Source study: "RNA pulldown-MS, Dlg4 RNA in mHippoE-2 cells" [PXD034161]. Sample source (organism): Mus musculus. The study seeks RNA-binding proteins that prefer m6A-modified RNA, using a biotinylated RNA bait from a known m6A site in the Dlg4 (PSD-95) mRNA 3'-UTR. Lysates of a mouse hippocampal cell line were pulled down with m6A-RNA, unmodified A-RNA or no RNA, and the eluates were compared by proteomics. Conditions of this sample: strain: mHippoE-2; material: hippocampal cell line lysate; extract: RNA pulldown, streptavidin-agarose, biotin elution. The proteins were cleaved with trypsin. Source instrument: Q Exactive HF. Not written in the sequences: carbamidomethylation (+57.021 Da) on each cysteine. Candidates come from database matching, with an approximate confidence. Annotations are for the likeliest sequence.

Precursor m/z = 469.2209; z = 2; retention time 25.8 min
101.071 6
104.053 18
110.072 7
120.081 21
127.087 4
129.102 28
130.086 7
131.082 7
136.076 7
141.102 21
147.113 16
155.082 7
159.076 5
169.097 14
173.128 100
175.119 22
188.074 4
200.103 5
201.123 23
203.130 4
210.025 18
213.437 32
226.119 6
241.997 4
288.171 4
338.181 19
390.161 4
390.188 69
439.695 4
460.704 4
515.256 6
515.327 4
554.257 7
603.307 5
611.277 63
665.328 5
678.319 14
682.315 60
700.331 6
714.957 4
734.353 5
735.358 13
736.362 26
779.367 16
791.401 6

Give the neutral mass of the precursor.
936.427 Da, the result of (m/z minus 1.00728) times 2.

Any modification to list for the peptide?
No, none.

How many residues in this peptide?
Peptide length = 9 residues.

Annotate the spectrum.
- a2, 131.08
- imm. Y, 136.08
- b2, 159.08
- y1, 175.12
- internal GPA, 226.12
- y2, 338.18
- y7++, 390.19
- precursor-NH3++, 460.70
- y4, 554.26
- y5, 611.28
- y6, 682.32
- y7, 779.37

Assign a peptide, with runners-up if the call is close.
TGPAGSEYR (confidence 0.99)

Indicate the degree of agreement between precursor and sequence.
The computed m/z is 469.2223; the error is therefore -3.0 ppm.

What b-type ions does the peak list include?
b2.